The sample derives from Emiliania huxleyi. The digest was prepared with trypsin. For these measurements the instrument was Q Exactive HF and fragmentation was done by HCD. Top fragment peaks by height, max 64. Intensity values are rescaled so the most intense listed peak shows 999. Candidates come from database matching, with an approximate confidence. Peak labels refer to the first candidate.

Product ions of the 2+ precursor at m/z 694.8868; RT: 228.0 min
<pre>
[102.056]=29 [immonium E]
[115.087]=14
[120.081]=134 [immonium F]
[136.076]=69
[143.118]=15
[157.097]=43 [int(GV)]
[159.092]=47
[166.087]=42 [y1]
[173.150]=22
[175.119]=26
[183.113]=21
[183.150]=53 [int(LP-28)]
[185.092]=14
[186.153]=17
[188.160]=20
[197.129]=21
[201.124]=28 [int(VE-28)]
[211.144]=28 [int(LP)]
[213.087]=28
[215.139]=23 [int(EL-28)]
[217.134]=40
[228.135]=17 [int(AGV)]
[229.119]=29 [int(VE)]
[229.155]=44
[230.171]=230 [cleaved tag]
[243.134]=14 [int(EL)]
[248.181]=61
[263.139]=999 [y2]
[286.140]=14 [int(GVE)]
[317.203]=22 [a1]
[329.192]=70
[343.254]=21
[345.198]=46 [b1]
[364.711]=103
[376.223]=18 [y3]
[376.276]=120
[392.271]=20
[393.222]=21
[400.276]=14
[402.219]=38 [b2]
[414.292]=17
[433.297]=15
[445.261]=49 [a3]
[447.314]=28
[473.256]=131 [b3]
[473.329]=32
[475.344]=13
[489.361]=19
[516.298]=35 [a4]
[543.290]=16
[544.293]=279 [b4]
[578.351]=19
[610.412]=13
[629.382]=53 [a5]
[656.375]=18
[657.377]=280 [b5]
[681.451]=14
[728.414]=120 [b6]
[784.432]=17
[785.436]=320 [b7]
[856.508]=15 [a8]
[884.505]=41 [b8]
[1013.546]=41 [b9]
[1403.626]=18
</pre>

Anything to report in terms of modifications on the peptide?
Yes, a TMT 6/10/11-plex tag on the N-terminus.

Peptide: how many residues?
Number of residues: 12.

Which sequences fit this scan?
- [+229.1629]-DGAALAGVELPF (confident)

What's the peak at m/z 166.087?
The signal at m/z 166.087 is annotated y1: the last residue (F), charge 1+.